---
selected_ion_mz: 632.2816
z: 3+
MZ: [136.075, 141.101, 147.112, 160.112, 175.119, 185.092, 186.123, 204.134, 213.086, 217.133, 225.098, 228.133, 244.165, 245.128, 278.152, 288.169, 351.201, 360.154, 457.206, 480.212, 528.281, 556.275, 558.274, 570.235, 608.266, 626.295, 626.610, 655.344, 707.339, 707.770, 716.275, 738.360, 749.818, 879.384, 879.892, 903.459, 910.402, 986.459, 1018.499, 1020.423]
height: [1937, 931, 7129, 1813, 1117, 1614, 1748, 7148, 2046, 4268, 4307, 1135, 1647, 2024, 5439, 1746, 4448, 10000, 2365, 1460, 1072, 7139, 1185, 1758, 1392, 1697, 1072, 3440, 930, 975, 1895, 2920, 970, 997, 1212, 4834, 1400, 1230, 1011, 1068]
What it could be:
  HSMVDRGW[Oxidation]GN[Deamidated]GC[Carbamidomethyl]GLFGK (80%)
  HSM[Oxidation]VDRGWGN[Deamidated]GC[Carbamidomethyl]GLFGK (20%)
These differ only in where the modification sits.
Precursor neutral mass: 1893.823 Da
Fragment assignments for the leading candidate: y1 at 147.112, y2-H2O at 186.123, y2 at 204.134, b2 at 225.098, y3 at 351.201, b5 at 570.235, precursor-NH3+++ at 626.610, b13-NH3++ at 707.770, b13++ at 716.275, y7 at 738.360, y16++ at 879.384, y16++ iso1 at 879.892, y9 at 910.402

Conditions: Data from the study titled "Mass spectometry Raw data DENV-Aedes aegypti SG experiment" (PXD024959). Organisms in this study: Aedes aegypti and Dengue virus. Cleavage enzyme: trypsin.